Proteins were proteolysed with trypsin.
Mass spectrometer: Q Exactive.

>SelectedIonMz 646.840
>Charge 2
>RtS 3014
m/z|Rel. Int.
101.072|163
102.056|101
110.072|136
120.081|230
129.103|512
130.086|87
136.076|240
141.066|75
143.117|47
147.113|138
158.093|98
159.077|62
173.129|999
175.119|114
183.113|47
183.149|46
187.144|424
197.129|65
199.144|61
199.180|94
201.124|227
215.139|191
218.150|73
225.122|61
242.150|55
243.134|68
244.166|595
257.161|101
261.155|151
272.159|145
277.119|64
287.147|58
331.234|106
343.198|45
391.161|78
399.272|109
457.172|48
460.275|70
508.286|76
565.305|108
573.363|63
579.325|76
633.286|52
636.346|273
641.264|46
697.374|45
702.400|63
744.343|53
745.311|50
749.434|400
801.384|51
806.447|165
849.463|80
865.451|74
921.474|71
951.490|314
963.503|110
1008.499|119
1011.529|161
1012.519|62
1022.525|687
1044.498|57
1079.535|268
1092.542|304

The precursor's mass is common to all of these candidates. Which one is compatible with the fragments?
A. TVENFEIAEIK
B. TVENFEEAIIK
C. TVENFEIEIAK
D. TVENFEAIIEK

TVENFEIEIAK, option C.

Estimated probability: 99%
Peak labels: {"y1": 147.11, "y2": 218.15, "y3": 331.23, "y4": 460.28, "y5": 573.36, "y6": 702.40, "y7": 849.46, "y8": 963.50, "y9": 1092.54, "b2": 201.12, "y1-H2O": 129.10, "y1-NH3": 130.09, "y6-NH3^2": 343.20, "b2-H2O": 183.11, "a2": 173.13, "internal ENF": 391.16, "imm E": 102.06, "imm F": 120.08}